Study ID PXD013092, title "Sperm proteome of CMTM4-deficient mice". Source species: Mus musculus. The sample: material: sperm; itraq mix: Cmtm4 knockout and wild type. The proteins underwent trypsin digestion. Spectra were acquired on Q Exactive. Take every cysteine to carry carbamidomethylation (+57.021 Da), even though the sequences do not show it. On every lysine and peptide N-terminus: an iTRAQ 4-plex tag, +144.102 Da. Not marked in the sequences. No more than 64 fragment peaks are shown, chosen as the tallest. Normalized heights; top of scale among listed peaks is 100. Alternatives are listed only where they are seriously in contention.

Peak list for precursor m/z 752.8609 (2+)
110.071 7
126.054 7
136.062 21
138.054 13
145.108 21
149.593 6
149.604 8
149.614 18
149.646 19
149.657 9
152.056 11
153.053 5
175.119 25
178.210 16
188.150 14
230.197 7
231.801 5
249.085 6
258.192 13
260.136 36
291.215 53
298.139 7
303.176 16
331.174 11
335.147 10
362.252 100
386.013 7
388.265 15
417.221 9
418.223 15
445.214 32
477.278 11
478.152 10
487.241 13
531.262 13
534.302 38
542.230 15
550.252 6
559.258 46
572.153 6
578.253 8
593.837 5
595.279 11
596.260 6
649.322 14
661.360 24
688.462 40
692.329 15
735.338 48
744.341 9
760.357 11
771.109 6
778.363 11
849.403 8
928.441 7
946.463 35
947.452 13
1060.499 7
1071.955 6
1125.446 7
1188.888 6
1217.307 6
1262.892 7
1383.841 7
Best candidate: DANNPAEN(deam)GDAK
Est. probability: 0.99
Molecular formula: C55[13C]6H97N17[15N]2O25; Calculated mass: 1503.7045 Da; Share of listed intensity explained: 51%; Measured neutral mass: 1503.707 Da; Residues the ladder does not order: none
Fragment ions: intact tag at 145.108, b1 at 260.136, y1 at 291.215, internal PAE at 298.139, a2 at 303.176, b2 at 331.174, y2 at 362.252, a3 at 417.221, b3 at 445.214, y3 at 477.278, a4 at 531.262, y4 at 534.302, b4-NH3 at 542.230, b4 at 559.258, y5 at 649.322, precursor-NH3 2+ at 744.341, y6-H2O at 760.357, y6 at 778.363, y7 at 849.403, y8-H2O at 928.441, y8 at 946.463, y9 at 1060.499, b10-H2O at 1125.446